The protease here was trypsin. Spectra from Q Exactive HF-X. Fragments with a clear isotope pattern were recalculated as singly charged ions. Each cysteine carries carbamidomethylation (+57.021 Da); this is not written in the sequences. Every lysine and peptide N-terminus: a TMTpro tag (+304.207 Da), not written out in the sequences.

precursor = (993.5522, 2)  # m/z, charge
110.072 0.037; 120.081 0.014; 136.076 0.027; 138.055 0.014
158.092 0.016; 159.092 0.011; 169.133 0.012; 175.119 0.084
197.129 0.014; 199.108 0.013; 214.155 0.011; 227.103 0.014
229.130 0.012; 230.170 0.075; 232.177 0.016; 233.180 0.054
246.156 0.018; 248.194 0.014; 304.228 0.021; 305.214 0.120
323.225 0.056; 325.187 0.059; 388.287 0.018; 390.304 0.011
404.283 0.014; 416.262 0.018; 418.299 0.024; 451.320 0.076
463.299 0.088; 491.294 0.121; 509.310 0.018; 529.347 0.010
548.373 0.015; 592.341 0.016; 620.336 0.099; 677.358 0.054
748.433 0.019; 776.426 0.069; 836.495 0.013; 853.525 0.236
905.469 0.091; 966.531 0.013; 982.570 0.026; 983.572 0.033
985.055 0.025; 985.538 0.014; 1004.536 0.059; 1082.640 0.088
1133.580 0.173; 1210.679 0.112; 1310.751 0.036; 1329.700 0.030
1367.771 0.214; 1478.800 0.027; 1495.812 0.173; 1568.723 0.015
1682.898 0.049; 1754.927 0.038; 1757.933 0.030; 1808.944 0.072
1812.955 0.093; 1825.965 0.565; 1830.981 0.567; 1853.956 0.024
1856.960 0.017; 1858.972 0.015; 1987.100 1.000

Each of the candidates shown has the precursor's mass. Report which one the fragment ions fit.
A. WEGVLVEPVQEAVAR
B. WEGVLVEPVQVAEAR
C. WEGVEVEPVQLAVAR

C = WEGVEVEPVQLAVAR.

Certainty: firm, 99%
Annotated peaks: 158.092 y1-NH3 | 159.092 immonium W | 175.119 y1 | 229.130 y2-NH3 | 246.156 y2 | 305.214 tag ion | 325.187 internal PVQ | 416.262 y4 | 463.299 a1 | 491.294 b1 | 509.310 internal PVQLA | 529.347 y5 | 592.341 a2 | 620.336 b2 | 677.358 b3 | 748.433 a4 | 776.426 b4 | 836.495 y8-NH3 | 853.525 y8 | 905.469 b5 | 982.570 y9 | 1004.536 b6 | 1133.580 b7 | 1210.679 y11 | 1329.700 b9 | 1495.812 y14